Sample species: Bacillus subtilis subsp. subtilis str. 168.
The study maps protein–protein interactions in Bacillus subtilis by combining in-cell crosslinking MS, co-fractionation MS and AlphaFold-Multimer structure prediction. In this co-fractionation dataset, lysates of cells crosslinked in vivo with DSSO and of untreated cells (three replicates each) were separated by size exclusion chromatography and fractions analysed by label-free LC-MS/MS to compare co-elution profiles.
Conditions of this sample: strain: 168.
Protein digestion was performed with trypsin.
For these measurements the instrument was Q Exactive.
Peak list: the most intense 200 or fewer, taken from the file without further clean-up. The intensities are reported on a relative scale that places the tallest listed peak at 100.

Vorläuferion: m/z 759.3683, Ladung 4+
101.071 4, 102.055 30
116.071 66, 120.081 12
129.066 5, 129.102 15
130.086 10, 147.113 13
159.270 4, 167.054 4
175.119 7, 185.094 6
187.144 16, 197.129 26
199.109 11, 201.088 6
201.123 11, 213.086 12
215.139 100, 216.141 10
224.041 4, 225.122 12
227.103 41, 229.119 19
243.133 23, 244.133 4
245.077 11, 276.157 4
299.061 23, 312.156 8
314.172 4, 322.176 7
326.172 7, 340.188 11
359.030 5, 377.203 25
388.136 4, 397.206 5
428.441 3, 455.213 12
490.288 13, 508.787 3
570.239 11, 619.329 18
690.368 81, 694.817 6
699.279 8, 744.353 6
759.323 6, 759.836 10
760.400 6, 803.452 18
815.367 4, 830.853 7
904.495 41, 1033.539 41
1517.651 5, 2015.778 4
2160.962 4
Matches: no reliable match
Neutral mass: 3033.444 Da